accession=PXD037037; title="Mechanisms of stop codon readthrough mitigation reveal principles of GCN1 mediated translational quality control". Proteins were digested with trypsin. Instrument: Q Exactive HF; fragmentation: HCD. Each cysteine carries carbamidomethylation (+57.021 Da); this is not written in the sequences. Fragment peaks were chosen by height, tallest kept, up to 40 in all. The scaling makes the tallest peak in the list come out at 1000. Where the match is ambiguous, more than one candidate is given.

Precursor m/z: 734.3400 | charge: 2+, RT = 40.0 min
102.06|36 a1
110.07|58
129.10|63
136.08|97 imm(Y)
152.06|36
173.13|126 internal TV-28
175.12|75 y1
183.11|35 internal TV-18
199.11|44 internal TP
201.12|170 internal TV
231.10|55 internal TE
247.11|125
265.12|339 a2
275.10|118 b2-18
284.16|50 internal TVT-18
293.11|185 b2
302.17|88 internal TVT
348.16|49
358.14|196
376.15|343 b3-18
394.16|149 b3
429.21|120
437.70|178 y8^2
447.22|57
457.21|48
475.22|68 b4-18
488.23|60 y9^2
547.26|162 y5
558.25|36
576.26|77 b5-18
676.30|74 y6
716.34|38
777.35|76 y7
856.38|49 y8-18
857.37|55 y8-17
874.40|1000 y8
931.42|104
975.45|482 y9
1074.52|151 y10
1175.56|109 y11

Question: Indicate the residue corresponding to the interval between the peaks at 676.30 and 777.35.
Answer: The gap equals 101.05 and corresponds to threonine (T), which has a residue mass of 101.05.

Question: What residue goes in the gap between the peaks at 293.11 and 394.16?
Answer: Difference 101.05, in line with threonine (T) (residue mass 101.05).

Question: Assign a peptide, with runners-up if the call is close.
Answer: {"EYTVTPTEGNNSR": "near certain"}

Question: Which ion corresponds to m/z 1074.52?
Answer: That peak, m/z 1074.52, is y10: the last 10 residues (VTPTEGNNSR), charge 1+.